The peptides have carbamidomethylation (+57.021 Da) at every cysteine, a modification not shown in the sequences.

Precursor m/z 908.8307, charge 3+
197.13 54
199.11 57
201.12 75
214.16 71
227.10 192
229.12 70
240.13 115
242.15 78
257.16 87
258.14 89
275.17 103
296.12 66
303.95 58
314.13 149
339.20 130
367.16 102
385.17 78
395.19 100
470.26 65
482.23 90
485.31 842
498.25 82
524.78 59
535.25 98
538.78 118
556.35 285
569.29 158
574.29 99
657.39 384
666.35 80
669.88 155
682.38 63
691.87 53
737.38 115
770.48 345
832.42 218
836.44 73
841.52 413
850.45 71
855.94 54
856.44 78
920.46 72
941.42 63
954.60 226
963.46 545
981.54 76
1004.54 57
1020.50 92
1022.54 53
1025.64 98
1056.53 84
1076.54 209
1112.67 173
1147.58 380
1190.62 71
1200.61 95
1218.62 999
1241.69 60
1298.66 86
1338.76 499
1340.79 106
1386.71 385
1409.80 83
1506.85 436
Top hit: KGPTAFTEMLAAPAPESALAITAPIQK
Match probability: 99%
Not ruled out: none in contention
Modifications: none
Formula: C123H202N30O37S
Protein: Nascent polypeptide-associated complex subunit alpha, muscle-specific form (Naca, P70670)
Residues whose order the peaks leave open: K1-E8, P15-E16, P24-I25, Q26-K27
Ion assignments: 199.11 (int PT); 214.16 (int IQ-CO); 227.10 (int PE); 240.13 (int AAP); 242.15 (int IQ); 257.16 (y2-H2O); 258.14 (y2-NH3); 275.17 (y2); 296.12 (int PES-H2O); 314.13 (int PES); 339.20 (int PIQ); 395.19 (int PAPE); 482.23 (int PAPES); 485.31 (y4); 498.25 (int PESAL); 538.78 (b10 2+); 556.35 (y5); 569.29 (int PESALA); 574.29 (b11 2+); 657.39 (y6); 669.88 (y13 2+); 770.48 (y7); 832.42 (b8); 841.52 (y8); 954.60 (y9); 963.46 (b9); 1025.64 (y10); 1076.54 (b10); 1112.67 (y11); 1147.58 (b11); 1190.62 (a12); 1200.61 (b12-H2O); 1218.62 (b12); 1298.66 (b13-NH3); 1338.76 (y13); 1386.71 (b14); 1409.80 (y14); 1506.85 (y15)

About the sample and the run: Organism(s): Mus musculus. Digest: trypsin. The peptide ions were fragmented by HCD; the mass spectrometer was Q Exactive HF.